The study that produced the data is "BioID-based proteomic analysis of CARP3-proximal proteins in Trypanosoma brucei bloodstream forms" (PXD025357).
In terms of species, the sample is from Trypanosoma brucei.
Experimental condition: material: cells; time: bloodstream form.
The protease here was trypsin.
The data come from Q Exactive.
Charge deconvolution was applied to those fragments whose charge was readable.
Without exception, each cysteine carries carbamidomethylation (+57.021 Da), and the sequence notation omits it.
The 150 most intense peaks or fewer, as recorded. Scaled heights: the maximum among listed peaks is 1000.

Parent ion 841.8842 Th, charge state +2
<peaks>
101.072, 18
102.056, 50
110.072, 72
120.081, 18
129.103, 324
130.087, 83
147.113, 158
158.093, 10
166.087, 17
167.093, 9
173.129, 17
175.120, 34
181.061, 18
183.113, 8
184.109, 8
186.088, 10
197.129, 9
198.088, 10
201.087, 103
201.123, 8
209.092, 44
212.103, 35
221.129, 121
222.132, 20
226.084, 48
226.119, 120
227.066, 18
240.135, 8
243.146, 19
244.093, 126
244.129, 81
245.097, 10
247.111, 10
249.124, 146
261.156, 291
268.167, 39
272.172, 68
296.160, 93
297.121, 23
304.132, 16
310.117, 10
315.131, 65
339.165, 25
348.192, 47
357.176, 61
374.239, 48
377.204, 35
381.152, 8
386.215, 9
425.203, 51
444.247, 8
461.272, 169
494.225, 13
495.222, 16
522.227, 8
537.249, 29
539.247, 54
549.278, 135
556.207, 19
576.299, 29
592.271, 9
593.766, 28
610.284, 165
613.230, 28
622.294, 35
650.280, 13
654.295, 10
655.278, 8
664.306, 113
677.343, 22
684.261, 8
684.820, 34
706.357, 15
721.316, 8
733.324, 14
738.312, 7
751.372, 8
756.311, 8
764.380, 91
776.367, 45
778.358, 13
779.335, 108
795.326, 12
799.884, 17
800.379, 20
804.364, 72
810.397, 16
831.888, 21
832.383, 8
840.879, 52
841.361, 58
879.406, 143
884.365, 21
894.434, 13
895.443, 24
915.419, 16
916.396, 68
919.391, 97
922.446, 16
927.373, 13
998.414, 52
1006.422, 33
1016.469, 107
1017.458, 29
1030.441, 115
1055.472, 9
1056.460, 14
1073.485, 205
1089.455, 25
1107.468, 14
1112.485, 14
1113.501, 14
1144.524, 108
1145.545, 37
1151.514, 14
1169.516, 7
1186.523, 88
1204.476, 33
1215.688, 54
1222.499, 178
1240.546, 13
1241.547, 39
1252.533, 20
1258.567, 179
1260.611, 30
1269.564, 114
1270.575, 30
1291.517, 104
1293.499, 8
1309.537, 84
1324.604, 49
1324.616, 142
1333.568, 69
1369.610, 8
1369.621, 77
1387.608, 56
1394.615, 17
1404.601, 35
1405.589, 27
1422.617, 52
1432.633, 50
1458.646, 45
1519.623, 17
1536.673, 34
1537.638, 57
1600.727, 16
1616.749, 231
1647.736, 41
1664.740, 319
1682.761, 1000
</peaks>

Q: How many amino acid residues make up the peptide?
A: Its length is 16 residues.

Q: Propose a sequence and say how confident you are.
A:
- (pyro)-QLAENAGHDSTDSLNK [almost certain, 99%]

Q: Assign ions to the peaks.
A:
147.113,y(1)+
261.156,y(2)+
374.239,y(3)+
461.272,y(4)+
576.299,y(5)+
677.343,y(6)+
764.380,y(7)+
879.406,y(8)+
1016.469,y(9)+
1073.485,y(10)+
537.249,y(10)++
1144.524,y(11)+
1258.567,y(12)+
1387.608,y(13)+
1458.646,y(14)+
296.160,b(3)+
425.203,b(4)+
539.247,b(5)+
610.284,b(6)+
804.364,b(8)+
919.391,b(9)+
1006.422,b(10)+
1107.468,b(11)+
1222.499,b(12)+
1309.537,b(13)+
1422.617,b(14)+
129.103,y(1)-H2O+
130.087,y(1)-NH3+
243.146,y(2)-H2O+
244.129,y(2)-NH3+
444.247,y(4)-NH3+
1055.472,y(10)-H2O+
1056.460,y(10)-NH3+
1240.546,y(12)-H2O+
1241.547,y(12)-NH3+
1369.610,y(13)-H2O+
721.316,y(14)-NH3++
592.271,b(6)-H2O+
650.280,b(7)-NH3+
1089.455,b(11)-H2O+
1291.517,b(13)-H2O+
1404.601,b(14)-H2O+
1519.623,b(15)-NH3+
197.129,a(2)+
268.167,a(3)+
776.367,a(8)+
1394.615,a(14)+
1682.761,parent+
297.121,int AEN-H2O
310.117,int GHD
315.131,int AEN
381.152,int AGHD
101.072,imm(Q)
102.056,imm(E)
110.072,imm(H)

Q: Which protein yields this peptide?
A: T-complex protein 1 subunit eta (Tb09.211.2570, Q38DP9), residues 446 to 461.

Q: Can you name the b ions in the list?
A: b3, b4, b5, b6, b8, b9, b10, b11, b12, b13 and b14.

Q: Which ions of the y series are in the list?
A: y1, y2, y3, y4, y5, y6, y7, y8, y9, y10, y11, y12, y13 and y14.

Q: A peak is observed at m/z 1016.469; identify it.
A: The ion y(9)+ accounts for m/z 1016.469: the last 9 residues (HDSTDSLNK), charge 1+.